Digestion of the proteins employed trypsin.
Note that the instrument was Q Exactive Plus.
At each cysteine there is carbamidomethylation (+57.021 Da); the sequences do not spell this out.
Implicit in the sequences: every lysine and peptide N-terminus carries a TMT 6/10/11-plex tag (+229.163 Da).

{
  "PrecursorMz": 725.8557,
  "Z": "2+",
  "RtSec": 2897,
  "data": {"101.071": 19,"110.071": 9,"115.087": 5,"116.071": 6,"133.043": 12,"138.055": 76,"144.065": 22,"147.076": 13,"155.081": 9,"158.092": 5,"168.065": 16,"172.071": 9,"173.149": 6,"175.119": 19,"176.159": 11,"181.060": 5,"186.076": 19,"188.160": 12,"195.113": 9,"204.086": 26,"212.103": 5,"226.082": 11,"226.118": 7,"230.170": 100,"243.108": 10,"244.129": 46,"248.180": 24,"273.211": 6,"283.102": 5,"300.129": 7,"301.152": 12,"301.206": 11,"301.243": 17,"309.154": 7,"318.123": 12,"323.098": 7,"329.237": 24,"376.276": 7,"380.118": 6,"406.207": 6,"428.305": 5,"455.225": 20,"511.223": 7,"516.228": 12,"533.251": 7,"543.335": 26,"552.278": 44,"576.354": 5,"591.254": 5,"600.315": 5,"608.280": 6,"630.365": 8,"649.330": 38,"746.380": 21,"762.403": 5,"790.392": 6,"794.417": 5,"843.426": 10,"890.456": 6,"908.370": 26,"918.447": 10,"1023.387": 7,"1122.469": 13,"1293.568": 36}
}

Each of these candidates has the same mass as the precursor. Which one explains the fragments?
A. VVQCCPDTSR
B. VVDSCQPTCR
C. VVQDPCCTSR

B, sequence VVDSCQPTCR. The b and y ions that match come to 5 for A, 11 for B and 5 for C.

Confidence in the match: very strong, 99%
Marked peaks:
- y1, 175.119
- y4, 533.251
- y7, 908.370
- y8, 1023.387
- y9, 1122.469
- b1, 329.237
- b2, 428.305
- b3, 543.335
- b4, 630.365
- b5, 790.392
- b6, 918.447
- y1-NH3, 158.092
- y2-NH3, 318.123
- y4-NH3, 516.228
- a1, 301.243
- a5, 762.403
- a6, 890.456
- imm. Q, 101.071
- imm. C(cam), 133.043
- cleaved tag, 230.170